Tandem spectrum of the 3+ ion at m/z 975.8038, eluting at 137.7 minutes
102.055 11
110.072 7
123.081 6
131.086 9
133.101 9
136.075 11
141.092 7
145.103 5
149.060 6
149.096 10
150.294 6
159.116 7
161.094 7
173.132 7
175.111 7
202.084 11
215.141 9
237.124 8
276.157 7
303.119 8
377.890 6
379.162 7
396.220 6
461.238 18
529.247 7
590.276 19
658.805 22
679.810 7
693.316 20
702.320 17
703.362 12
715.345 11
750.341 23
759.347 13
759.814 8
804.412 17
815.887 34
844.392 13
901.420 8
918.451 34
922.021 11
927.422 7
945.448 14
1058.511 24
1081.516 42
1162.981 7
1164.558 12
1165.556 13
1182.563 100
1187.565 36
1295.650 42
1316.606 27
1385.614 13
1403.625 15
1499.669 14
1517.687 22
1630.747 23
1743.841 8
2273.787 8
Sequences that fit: {"TSEFLHETLEESNLITYNTIENAEK": "99%"}
Calculated monoisotopic mass: 2924.3927 Da
Matched intensity: 83%
Backbone bonds with an ion: 17 of 24
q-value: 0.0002
Protein match: Mitochondrial distribution and morphology protein 38 (MDM38, Q08179)
Position in protein: 190-214
Species: Saccharomyces cerevisiae
Explained peaks:
102.055 11 imm. E
110.072 7 imm. H
123.081 6 n/a
131.086 9 n/a
133.101 9 n/a
136.075 11 imm. Y
141.092 7 n/a
145.103 5 n/a
149.060 6 n/a
149.096 10 n/a
150.294 6 n/a
159.116 7 n/a
161.094 7 a2
173.132 7 n/a
175.111 7 n/a
202.084 11 int. SN
215.141 9 int. TL
237.124 8 n/a
276.157 7 y2
303.119 8 n/a
377.890 6 n/a
379.162 7 int. TYN
396.220 6 n/a
461.238 18 y4
529.247 7 n/a
590.276 19 y5
658.805 22 b11^2+
679.810 7 n/a
693.316 20 b12-H2O^2+
702.320 17 b12^2+
703.362 12 y6
715.345 11 b6
750.341 23 b13-H2O^2+
759.347 13 b13^2+
759.814 8 n/a
804.412 17 y7
815.887 34 b14^2+
844.392 13 b7
901.420 8 y8-NH3
918.451 34 y8
922.021 11 n/a
927.422 7 b8-H2O
945.448 14 b8
1058.511 24 b9
1081.516 42 y9
1162.981 7 n/a
1164.558 12 y10-H2O
1165.556 13 y10-NH3
1182.563 100 y10
1187.565 36 b10
1295.650 42 y11
1316.606 27 b11
1385.614 13 b12-H2O
1403.625 15 b12
1499.669 14 b13-H2O
1517.687 22 b13
1630.747 23 b14
1743.841 8 b15
2273.787 8 n/a

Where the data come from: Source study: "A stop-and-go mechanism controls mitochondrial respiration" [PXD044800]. The biological material was derived from Saccharomyces cerevisiae. Sample details: material: mitochondria. Digestion was done with trypsin. Which instrument? Orbitrap Exploris 480.